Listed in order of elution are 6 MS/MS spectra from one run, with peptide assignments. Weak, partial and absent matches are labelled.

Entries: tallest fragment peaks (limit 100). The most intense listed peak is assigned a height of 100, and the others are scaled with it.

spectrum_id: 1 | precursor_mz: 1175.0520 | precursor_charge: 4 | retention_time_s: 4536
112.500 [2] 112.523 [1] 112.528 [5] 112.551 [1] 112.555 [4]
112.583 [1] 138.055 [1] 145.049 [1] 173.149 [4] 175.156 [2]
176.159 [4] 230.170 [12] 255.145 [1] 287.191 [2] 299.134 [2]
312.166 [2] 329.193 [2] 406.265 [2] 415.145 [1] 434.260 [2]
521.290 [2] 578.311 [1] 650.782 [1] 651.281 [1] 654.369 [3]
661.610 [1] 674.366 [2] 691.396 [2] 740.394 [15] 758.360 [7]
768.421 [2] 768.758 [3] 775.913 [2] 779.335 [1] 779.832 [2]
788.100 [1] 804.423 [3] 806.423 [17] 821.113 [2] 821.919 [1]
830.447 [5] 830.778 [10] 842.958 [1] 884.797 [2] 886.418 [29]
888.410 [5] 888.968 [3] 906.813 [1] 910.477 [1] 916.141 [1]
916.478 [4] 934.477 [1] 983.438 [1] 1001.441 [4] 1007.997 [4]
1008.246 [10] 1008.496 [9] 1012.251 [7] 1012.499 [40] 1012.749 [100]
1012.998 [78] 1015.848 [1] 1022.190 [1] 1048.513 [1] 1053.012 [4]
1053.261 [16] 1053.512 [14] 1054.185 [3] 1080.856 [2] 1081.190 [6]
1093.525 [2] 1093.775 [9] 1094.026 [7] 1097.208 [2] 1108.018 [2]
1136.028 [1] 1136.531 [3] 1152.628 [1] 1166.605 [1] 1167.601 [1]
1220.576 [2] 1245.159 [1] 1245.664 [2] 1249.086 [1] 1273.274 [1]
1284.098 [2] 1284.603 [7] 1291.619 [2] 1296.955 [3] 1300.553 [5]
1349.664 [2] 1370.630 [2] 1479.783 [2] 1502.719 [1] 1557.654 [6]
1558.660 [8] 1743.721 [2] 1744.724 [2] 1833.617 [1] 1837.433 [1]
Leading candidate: unknown

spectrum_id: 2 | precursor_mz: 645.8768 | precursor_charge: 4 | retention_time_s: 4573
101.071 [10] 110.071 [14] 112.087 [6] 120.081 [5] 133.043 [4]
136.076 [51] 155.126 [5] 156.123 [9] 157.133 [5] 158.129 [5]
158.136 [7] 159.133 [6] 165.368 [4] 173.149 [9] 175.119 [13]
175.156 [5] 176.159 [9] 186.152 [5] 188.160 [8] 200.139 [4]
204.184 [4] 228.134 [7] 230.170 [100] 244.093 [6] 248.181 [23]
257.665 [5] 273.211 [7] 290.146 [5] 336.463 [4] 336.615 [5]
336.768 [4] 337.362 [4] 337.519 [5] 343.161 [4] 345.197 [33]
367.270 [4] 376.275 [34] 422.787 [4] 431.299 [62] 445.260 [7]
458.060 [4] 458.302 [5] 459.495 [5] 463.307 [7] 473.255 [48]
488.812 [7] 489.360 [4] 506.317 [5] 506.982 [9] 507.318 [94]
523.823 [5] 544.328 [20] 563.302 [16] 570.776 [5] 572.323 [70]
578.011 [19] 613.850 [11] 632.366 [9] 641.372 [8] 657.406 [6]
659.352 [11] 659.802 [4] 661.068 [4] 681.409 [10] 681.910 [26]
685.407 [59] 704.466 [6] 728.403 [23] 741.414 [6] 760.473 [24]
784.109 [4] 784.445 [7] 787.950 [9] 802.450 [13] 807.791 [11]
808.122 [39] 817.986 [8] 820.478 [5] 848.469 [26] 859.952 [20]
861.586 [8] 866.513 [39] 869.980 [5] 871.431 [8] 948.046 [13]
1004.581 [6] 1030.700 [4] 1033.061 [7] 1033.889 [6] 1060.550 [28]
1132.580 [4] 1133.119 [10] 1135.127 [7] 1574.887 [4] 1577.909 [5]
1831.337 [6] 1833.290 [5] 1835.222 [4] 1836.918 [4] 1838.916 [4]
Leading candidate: no reliable match

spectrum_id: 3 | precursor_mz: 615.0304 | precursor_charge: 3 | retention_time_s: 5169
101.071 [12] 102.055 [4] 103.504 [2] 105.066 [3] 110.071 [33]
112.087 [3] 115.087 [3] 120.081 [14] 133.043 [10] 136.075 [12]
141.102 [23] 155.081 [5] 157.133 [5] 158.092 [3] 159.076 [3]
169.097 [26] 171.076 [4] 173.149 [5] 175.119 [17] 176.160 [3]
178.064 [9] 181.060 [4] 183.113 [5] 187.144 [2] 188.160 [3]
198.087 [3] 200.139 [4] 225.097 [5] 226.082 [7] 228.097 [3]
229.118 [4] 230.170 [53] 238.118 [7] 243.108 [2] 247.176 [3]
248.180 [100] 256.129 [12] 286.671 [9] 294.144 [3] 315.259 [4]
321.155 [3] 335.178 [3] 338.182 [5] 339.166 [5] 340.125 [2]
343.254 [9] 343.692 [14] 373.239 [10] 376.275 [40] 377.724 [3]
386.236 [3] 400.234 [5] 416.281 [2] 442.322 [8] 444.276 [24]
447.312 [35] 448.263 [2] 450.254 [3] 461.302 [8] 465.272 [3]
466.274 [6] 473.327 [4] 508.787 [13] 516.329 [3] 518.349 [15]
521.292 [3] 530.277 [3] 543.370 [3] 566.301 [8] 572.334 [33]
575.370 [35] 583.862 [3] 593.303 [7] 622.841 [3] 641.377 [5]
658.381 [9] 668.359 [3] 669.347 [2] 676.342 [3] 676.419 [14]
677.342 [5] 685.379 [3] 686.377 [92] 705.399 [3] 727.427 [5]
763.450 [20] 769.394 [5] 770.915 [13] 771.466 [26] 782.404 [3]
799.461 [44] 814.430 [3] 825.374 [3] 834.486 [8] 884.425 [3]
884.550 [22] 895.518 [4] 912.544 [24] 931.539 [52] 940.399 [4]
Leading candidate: none found

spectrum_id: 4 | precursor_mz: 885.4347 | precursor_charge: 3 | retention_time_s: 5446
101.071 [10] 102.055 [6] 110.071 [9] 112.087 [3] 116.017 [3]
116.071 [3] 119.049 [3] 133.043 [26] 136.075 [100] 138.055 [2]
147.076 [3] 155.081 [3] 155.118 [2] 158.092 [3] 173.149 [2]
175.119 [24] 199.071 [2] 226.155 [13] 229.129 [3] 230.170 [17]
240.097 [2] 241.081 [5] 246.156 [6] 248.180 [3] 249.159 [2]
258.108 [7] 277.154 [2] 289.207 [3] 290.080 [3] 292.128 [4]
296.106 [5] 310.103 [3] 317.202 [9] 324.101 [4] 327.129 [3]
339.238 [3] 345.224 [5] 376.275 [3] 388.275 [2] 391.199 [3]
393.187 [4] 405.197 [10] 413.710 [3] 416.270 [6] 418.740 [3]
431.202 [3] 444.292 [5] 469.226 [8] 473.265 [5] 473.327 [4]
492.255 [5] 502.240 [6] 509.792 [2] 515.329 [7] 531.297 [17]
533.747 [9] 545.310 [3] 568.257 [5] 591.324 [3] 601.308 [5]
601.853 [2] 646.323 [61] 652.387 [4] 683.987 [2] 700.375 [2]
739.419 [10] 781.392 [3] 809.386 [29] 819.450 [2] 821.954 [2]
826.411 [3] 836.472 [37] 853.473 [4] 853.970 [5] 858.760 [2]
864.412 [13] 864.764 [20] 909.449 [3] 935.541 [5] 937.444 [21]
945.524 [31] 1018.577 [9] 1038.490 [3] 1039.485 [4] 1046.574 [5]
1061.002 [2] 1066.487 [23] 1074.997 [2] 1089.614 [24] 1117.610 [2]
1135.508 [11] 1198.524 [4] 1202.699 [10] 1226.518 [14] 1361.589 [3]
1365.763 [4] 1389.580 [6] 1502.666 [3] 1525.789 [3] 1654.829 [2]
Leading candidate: no peptide assigned

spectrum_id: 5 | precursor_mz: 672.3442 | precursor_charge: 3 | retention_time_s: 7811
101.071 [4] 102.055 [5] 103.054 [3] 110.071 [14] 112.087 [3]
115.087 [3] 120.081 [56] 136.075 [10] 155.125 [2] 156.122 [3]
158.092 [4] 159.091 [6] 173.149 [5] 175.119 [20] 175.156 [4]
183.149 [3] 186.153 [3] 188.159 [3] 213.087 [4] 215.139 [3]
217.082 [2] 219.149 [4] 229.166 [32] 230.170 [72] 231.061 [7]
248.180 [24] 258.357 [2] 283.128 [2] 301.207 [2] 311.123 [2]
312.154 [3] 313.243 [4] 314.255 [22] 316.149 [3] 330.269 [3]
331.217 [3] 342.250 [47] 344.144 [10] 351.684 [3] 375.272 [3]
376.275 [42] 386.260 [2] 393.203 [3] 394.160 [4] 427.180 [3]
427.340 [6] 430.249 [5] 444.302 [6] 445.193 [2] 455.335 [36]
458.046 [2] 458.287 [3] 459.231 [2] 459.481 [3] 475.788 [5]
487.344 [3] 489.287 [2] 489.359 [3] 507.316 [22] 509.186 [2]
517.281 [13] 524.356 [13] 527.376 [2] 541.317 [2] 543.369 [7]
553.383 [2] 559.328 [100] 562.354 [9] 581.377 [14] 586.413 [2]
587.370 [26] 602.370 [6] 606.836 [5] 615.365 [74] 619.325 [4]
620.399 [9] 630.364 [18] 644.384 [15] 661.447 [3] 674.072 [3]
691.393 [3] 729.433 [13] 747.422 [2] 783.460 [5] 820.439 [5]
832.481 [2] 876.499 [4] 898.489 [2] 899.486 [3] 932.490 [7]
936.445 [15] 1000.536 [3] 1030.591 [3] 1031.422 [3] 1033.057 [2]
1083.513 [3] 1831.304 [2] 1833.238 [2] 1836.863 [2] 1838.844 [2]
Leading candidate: no peptide assigned

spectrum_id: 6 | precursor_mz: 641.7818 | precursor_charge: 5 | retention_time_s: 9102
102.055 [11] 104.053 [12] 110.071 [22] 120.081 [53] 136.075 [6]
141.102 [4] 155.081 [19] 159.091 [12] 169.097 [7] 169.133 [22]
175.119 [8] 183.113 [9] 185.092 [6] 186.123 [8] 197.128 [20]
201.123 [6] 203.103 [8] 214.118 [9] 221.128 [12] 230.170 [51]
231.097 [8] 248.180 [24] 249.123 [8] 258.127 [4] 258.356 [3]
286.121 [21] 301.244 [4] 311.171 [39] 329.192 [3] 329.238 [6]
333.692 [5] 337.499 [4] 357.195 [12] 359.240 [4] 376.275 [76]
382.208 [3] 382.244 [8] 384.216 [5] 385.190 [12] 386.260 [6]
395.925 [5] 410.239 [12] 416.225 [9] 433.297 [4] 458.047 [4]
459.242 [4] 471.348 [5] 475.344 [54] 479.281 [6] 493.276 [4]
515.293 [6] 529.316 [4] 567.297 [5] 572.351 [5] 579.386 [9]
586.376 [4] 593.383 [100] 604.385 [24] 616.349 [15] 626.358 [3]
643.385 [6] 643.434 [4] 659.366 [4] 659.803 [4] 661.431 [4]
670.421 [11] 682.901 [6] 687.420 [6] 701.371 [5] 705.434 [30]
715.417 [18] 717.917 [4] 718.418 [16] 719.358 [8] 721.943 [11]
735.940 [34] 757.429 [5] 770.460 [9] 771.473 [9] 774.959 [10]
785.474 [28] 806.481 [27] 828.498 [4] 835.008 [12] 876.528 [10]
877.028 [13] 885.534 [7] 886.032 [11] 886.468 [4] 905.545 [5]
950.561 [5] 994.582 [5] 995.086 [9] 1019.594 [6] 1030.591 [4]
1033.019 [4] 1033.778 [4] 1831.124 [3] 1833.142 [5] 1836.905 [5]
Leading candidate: no reliable match

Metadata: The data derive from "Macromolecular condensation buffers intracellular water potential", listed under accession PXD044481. The sample is from Mus musculus. Sample conditions: material: primary lung fibroblasts; tmt channels: control, hypoosmotic, hyperosmotic, low temperature, high temperature (duplicates) mixed in one run. Proteolysis: trypsin. Data were collected with HCD fragmentation on Q Exactive.